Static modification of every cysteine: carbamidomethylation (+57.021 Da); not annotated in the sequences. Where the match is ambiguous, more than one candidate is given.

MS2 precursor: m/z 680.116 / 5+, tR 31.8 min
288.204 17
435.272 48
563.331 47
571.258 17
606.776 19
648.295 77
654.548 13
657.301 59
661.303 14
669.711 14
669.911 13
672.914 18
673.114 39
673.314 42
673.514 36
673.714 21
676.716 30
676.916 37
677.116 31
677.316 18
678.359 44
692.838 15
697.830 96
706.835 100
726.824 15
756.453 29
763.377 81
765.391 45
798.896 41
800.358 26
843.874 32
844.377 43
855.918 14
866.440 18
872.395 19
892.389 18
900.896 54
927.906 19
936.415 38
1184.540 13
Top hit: DAVRN[Deamidated]SVCHTATVIANSFMHCGTTSDQFLR [probable]
Elemental formula: C141H222N44O48S3
Monoisotopic mass: 3395.5445 Da
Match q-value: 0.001
Protein match: 26S proteasome non-ATPase regulatory subunit 1 (PSMD1, Q99460)
Organism: Homo sapiens
Precursor neutral mass: 3395.544 Da
Stretches of unproven order: D1-T10, C21-T23, L29-R30
Labelled peaks:
* 706.835 = b13++
* 697.830 = b13-H2O++
* 763.377 = b14++
* 648.295 = b12-H2O++
* 657.301 = b12++
* 900.896 = y15++
* 435.272 = y3
* 563.331 = y4
* 765.391 = y6
* 678.359 = y5
* 844.377 = b23+++
* 798.896 = b15++
* 936.415 = y16++
* 676.916 = precursor-NH3^5 iso1
* 843.874 = y14++
* 677.116 = precursor-NH3^5 iso2
* 676.716 = precursor-NH3^5
* 800.358 = y13++
* 606.776 = b11++
* 927.906 = y16-NH3++
* 892.389 = y15-NH3++
* 677.316 = precursor-NH3^5 iso3
* 866.440 = y7
* 288.204 = y2
* 571.258 = b10++
* 726.824 = y12++
* 855.918 = b16++
* 661.303 = y11++
* 1184.540 = y10

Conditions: The sample originates from Homo sapiens. The sample: treatment: in situ SDA crosslinking with UV; fraction: SEC fraction 6. enzyme=trypsin. Mass spectrometer: Orbitrap Eclipse.